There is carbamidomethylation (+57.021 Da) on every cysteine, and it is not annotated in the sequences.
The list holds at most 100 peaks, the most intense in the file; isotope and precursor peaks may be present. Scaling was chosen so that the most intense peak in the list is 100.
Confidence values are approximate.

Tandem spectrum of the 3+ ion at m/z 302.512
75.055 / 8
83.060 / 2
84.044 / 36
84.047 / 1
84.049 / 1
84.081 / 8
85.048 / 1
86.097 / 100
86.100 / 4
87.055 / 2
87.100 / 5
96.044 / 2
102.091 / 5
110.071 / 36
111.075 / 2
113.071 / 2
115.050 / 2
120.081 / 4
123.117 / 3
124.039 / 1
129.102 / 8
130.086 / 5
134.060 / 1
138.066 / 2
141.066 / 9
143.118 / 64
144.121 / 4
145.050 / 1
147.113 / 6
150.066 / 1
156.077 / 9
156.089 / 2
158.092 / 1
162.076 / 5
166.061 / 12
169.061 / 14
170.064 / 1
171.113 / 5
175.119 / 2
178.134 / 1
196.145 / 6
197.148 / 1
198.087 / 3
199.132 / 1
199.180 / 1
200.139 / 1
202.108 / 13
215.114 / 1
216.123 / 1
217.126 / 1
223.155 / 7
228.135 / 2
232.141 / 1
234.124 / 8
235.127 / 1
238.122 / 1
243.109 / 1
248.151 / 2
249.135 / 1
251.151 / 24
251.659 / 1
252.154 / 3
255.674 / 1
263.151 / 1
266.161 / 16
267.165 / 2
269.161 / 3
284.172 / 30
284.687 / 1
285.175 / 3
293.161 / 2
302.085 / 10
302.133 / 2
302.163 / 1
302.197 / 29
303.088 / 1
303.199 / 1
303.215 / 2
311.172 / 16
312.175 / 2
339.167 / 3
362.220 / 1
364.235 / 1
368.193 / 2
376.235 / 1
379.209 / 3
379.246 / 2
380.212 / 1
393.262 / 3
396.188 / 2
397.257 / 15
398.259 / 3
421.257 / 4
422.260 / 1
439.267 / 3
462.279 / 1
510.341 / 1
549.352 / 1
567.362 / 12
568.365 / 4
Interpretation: (-18.01)-EGGIGIIHK
How sure: very high
Mods: cyclisation to pyroglutamate on the N-terminus
Calculated monoisotopic mass: 904.5131 Da
Backbone bonds with an ion: 6 of 8
Annotated peaks: y1 (147.113) | y2 (284.172) | y3 (397.257) | y3^2 (199.132) | y4 (510.341) | y4^2 (255.674) | y5 (567.362) | b2 (169.061) | b4 (339.167) | b5 (396.188) | y1-H2O (129.102) | y1-NH3 (130.086) | y2-H2O (266.161) | y3-H2O (379.246) | a1 (84.044) | a2 (141.066) | a3 (198.087) | a4 (311.172) | a5 (368.193) | internal GG-CO (87.055) | internal GG (115.050) | internal GI-CO (143.118) | internal GI (171.113) | internal IH-CO (223.155) | internal GGI (228.135) | internal IH (251.151) | internal IIH (364.235) | internal GIIH (421.257) | immonium K-NH3 (84.081) | immonium L/I (86.097) | immonium H (110.071) | immonium L/I+i (87.100) | immonium H+i (111.075) | internal GI-CO+i (144.121) | b2+i (170.064) | internal IH+i (252.154) | y2-H2O+i (267.165) | y2+i (285.175) | a4+i (312.175) | y3+i (398.259) | internal GIIH+i (422.260) | y5+i (568.365)

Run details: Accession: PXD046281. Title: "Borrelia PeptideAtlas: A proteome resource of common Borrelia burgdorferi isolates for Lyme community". Source species: Borreliella burgdorferi. The sample: run type: fraction series; strain: B31-5A4; extract: total proteome, high pH reversed-phase fractionation; fraction: fraction 2.